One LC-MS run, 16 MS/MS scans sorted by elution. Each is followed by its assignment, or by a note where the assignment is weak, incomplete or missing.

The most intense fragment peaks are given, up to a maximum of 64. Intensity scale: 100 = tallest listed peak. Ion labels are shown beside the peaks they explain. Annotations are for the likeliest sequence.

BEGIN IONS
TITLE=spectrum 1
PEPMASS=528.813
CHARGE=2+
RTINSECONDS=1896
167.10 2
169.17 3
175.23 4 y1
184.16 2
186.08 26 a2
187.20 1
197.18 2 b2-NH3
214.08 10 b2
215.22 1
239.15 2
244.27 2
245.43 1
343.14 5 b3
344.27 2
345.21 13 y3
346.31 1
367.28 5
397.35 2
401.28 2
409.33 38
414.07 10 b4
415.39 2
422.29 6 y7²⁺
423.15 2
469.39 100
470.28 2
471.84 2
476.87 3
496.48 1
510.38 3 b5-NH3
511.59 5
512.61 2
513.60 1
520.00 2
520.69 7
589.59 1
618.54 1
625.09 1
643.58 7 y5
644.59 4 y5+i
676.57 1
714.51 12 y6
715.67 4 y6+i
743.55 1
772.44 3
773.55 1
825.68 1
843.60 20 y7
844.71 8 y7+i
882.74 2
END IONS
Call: NVEAIK(cam)GLR - 75%
Neutral mass: 1055.611 Da

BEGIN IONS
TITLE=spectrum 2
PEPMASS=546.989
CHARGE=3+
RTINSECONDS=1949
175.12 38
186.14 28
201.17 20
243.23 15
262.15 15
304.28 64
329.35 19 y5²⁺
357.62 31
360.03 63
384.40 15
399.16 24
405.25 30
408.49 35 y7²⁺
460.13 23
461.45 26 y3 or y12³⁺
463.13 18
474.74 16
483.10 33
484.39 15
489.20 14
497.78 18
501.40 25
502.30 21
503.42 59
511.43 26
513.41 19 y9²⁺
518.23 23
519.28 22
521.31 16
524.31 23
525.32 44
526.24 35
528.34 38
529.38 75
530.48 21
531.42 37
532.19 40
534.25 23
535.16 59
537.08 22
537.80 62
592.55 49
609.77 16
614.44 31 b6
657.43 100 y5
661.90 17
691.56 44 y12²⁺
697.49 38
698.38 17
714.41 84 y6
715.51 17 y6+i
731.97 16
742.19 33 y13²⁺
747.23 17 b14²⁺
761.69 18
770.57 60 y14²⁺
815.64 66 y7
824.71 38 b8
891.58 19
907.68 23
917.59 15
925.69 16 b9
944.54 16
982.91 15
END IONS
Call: VGTTRVPLTGPVK(cam)EK - 50%; else VGTTRVPLTGPVKE(cam)K - 20%
Neutral mass: 1637.945 Da

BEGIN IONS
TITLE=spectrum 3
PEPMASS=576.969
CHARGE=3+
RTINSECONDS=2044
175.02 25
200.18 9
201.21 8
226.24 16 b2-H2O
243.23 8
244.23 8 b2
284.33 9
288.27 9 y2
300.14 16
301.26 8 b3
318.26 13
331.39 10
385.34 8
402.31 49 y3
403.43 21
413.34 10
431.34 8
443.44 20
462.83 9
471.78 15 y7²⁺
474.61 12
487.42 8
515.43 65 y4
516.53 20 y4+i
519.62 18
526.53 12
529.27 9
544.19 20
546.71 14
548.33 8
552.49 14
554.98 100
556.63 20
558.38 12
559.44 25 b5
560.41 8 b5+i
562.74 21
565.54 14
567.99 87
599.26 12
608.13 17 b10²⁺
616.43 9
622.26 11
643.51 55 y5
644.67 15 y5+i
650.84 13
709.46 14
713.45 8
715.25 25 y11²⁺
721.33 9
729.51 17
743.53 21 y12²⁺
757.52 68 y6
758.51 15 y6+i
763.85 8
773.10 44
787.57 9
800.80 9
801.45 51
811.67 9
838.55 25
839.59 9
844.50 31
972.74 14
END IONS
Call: KDGEEIDK(cam)NQINIR - 25%; else KDGE(cam)EIDKNQINIR - 20%; else KDGEE(cam)IDKNQINIR - 15%; else KDGEEID(cam)KNQINIR - 5%
Neutral mass: 1727.885 Da

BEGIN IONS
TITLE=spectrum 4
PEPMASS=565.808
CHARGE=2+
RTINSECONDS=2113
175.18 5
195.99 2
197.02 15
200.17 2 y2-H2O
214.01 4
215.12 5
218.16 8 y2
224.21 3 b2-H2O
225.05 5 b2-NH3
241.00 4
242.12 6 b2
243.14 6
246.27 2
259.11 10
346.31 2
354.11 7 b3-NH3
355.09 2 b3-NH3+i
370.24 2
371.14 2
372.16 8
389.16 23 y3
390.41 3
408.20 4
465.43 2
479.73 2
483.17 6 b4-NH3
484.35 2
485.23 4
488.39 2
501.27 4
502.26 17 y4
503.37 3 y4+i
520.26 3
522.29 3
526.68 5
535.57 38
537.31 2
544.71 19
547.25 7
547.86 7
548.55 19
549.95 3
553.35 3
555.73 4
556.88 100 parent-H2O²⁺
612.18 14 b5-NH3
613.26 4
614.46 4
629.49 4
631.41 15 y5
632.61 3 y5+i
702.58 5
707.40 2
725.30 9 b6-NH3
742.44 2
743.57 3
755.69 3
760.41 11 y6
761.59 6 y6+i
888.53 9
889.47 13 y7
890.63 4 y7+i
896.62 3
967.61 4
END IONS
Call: QLEEEIK(carb)AK - 90%
Theoretical neutral mass: 1129.5979 Da
Backbone bonds with an ion: 6 of 8
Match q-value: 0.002
Neutral mass: 1129.601 Da

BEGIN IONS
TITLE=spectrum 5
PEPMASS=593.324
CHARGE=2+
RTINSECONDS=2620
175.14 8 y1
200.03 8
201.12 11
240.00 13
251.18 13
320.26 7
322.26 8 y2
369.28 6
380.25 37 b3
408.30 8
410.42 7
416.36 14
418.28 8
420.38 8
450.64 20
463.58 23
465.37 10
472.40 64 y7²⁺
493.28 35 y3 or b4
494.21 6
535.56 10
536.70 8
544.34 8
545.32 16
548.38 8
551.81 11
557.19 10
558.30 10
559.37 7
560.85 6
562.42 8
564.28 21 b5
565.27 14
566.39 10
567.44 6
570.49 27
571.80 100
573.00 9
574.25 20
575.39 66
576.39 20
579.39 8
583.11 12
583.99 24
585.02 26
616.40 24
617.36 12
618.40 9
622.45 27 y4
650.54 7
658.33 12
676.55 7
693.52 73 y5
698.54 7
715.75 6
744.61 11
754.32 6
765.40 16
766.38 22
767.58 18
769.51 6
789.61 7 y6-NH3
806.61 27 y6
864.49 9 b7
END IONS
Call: LEHLAEK(carb)FR - 80%
Neutral mass: 1184.633 Da

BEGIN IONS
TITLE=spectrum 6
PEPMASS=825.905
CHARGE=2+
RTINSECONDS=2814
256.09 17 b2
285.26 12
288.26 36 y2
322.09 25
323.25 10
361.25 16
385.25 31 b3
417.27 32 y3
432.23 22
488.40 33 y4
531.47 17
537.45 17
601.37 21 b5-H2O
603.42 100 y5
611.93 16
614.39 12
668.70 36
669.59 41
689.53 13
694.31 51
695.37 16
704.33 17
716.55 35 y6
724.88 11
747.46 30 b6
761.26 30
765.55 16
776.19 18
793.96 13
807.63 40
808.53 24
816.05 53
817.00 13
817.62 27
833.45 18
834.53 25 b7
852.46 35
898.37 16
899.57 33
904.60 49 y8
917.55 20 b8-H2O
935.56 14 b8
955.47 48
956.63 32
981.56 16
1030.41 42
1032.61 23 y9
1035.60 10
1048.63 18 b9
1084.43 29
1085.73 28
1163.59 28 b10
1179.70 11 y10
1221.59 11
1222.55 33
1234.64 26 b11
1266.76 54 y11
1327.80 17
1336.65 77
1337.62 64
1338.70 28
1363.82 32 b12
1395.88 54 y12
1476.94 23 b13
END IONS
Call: (cam)-VVESM(ox)QSTLDAEIR - 65%
Neutral mass: 1649.795 Da

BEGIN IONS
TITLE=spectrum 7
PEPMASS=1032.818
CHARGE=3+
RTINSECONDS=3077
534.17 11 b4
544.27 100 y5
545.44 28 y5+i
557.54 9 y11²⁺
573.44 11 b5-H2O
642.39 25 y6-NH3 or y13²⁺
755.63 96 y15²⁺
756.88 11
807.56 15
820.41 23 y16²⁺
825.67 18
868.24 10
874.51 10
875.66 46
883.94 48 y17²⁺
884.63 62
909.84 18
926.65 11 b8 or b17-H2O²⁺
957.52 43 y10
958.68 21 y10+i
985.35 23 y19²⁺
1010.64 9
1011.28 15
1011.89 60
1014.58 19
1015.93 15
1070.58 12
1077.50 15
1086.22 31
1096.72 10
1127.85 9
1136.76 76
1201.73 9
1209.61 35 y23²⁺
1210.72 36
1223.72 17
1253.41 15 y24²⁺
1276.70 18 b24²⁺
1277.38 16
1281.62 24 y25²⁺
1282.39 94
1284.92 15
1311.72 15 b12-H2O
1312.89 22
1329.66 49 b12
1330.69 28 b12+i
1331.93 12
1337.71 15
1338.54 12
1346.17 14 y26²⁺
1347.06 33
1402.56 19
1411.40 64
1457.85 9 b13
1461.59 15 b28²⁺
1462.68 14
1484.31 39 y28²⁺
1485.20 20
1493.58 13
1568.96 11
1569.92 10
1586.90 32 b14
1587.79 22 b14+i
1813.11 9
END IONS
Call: KFEEGSFTNSSDQEPEGLRPSGGDVQAAR selected as M+1 - 55%; else KFEEGSFTNSSDQ(deam)EPEGLRPSGGDVQAAR - 10%; else KFEEGSFTN(deam)SSDQEPEGLRPSGGDVQAAR - 5%
Neutral mass: 3095.432 Da (M+1 peak)

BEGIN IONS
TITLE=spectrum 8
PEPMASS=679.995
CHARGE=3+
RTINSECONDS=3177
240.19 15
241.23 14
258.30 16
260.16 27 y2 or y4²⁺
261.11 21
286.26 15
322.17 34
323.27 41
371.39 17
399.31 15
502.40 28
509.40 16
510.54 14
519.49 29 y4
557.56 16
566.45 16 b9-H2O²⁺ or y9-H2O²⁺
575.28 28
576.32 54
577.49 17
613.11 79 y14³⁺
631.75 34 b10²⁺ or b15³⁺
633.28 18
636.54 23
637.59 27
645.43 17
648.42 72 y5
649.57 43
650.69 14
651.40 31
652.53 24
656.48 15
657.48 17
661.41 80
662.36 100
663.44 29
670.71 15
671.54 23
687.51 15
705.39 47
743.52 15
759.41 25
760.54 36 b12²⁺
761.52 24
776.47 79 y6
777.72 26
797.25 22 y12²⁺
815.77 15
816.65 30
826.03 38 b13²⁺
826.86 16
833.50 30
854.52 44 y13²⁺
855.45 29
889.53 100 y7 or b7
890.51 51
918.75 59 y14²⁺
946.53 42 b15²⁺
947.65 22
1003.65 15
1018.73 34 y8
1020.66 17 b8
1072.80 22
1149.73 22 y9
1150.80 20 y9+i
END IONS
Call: AMKDEE(cam)KMELQEMQLK - 25%; else AMKDEEK(cam)MELQEMQLK - 20%; else AMKDE(cam)EKMELQEMQLK - 15%; else AMKDEEKM(cam)ELQEMQLK - 5%
Neutral mass: 2036.963 Da

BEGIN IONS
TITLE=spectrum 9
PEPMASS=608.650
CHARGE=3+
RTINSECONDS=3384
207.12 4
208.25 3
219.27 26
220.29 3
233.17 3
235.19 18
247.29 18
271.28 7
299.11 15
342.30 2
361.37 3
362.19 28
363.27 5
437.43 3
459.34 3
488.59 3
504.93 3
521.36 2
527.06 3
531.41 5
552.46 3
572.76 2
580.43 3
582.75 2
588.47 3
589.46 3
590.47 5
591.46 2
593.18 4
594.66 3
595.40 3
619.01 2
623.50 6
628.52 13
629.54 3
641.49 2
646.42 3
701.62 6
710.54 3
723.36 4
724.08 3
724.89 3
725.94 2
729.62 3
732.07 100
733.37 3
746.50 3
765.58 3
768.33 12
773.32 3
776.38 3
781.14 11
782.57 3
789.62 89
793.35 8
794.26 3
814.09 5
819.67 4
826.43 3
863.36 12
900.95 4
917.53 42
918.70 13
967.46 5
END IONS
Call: unidentified
Neutral mass: 1822.928 Da

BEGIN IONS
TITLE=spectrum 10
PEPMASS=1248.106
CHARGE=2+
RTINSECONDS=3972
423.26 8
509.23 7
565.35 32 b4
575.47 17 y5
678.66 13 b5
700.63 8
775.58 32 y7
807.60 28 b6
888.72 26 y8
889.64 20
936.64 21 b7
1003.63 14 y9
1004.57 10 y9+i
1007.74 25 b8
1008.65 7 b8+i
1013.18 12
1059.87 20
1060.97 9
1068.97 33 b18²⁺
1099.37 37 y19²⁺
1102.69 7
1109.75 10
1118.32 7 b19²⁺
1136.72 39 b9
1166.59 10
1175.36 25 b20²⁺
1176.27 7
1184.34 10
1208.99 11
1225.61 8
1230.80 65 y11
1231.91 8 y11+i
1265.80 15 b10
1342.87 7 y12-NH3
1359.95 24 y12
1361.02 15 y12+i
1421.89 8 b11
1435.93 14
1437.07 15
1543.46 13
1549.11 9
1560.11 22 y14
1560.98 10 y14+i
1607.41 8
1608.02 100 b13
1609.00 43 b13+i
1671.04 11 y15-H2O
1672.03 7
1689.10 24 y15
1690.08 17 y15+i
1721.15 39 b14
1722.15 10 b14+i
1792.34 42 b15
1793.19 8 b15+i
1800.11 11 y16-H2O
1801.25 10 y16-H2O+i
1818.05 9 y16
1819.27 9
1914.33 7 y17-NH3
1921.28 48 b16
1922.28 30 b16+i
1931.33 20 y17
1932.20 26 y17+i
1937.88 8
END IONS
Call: (cam)-IQHELEEAEERADIAESQVNK - 35%; else (cam)-LQHELEEAEERADIAESQVNK - 35%
Neutral mass: 2494.197 Da

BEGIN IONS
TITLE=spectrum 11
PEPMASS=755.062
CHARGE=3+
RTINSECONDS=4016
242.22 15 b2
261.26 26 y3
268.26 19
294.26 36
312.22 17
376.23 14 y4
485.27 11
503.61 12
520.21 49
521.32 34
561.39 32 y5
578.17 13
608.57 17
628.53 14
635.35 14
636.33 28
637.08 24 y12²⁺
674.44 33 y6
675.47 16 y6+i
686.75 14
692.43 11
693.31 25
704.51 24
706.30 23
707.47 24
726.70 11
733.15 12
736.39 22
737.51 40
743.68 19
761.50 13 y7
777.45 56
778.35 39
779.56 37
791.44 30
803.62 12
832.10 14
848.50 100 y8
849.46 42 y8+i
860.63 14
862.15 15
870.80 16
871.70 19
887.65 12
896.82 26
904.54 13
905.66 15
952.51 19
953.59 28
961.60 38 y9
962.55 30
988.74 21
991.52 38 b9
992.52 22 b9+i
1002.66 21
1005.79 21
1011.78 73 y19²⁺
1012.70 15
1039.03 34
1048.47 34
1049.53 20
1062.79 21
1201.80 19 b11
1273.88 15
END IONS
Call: LQGGKDFNMPLTISSLK(cam)DGGK - 60%; else LQGGKDFNMPLTISSLKD(cam)GGK - 5%
Neutral mass: 2262.164 Da

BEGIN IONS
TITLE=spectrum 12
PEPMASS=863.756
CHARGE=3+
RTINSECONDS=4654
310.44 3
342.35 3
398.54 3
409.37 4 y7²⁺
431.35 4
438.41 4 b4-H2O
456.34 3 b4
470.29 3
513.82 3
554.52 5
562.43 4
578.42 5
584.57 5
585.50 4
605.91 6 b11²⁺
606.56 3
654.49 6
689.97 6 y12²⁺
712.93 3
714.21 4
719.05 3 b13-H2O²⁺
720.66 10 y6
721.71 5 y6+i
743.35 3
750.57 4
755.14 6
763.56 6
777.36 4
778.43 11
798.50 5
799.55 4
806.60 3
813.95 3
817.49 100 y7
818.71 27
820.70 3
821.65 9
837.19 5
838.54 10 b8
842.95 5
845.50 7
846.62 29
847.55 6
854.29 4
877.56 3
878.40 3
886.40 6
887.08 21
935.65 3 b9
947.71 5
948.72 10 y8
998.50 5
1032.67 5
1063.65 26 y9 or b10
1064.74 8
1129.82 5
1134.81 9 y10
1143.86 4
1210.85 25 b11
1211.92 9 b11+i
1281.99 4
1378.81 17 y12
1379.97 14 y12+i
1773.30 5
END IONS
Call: VRAEPTPSPQFPFADMPPPDTYK selected as M+1 - 85%
Theoretical neutral mass: 2587.2417 Da
Backbone bonds with an ion: 8 of 22
Neutral mass: 2588.246 Da (M+1 peak)

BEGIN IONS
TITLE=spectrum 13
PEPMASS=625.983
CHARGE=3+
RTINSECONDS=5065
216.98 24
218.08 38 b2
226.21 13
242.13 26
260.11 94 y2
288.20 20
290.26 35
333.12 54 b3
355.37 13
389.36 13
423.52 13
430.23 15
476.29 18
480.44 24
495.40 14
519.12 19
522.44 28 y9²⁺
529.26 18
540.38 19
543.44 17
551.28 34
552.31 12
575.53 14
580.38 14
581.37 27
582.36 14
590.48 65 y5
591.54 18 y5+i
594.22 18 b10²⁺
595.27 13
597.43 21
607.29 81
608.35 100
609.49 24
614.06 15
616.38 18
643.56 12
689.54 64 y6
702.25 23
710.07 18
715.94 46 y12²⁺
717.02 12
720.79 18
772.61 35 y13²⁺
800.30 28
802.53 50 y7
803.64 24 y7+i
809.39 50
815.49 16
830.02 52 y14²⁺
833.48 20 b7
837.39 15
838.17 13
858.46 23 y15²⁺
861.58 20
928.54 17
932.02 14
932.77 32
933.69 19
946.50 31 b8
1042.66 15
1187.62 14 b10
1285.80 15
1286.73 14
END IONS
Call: C(cam)GDLEEELKIVTNN(deam)LK - 60%; else C(cam)GDLEEELKIVTN(deam)NLK - 35%
Neutral mass: 1874.927 Da

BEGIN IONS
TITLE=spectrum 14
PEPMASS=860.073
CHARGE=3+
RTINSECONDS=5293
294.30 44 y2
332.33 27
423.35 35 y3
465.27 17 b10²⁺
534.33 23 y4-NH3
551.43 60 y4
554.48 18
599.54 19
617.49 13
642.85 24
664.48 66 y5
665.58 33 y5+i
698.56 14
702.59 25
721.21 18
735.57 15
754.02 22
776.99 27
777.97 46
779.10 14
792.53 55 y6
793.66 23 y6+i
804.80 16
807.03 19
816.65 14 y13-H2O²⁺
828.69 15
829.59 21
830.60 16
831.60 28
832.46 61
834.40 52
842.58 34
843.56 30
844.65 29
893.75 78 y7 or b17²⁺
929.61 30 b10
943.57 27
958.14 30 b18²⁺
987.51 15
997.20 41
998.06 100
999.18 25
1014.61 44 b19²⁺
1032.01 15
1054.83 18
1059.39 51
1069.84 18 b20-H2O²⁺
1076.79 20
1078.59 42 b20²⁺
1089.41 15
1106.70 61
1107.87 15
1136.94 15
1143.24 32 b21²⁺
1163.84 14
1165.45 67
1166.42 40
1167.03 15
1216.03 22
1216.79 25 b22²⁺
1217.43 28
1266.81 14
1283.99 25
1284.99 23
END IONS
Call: RAGAEGSSNVFSMFDQ(deam)TQIQEFK - 85%
Theoretical neutral mass: 2577.1806 Da
Backbone bonds with an ion: 7 of 22
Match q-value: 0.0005
Neutral mass: 2577.197 Da

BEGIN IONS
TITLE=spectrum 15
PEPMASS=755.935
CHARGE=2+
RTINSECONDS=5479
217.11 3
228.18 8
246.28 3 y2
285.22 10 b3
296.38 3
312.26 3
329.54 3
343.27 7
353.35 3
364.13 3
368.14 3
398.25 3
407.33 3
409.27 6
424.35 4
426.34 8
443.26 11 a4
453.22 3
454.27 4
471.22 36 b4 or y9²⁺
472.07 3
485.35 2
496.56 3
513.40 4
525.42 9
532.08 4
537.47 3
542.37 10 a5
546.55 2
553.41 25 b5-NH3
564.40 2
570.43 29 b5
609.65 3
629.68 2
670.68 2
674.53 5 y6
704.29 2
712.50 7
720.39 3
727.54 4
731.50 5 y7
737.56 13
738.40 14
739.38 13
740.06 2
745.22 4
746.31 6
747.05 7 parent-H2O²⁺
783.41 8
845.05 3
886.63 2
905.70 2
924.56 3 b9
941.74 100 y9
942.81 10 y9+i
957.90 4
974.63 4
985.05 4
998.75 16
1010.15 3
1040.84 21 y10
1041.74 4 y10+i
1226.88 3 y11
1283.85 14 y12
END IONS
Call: (cam)-GIGWVPIGSLEVVK - 70%
Neutral mass: 1509.855 Da

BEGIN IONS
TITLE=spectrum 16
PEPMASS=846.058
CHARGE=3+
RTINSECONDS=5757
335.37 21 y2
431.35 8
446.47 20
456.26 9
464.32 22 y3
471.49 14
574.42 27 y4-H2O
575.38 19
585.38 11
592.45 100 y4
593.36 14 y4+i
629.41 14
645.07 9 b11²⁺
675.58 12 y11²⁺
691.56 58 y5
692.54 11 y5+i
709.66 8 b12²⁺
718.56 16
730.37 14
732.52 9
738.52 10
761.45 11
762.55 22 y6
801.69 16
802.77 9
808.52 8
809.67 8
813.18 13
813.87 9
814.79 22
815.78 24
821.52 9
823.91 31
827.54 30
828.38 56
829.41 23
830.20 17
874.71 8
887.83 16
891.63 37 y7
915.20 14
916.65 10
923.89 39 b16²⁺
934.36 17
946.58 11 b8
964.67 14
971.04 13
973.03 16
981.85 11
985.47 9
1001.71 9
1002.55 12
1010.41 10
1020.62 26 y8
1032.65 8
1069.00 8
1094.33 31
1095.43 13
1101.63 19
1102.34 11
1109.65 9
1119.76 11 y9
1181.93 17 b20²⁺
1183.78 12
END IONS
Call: (cam)-KMDADLSQLQTEVEEAVQEC(cam)R - 35%; else KMDADLSQLQTE(cam)VEEAVQEC(cam)R - 15%; else K(cam)MDADLSQLQTEVEEAVQEC(cam)R - 10%
Neutral mass: 2535.152 Da

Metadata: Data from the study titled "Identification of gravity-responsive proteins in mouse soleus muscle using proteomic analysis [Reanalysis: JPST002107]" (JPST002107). The biological source of the sample is Mus musculus. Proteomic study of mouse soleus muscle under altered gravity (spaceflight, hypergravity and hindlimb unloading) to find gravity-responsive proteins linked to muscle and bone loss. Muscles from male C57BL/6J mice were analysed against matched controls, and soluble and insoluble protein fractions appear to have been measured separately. The peptides come from proteins digested with trypsin. The instrument was LTQ Orbitrap Elite, and the fragmentation method was CID. Fragment tolerance: 0.5 m/z.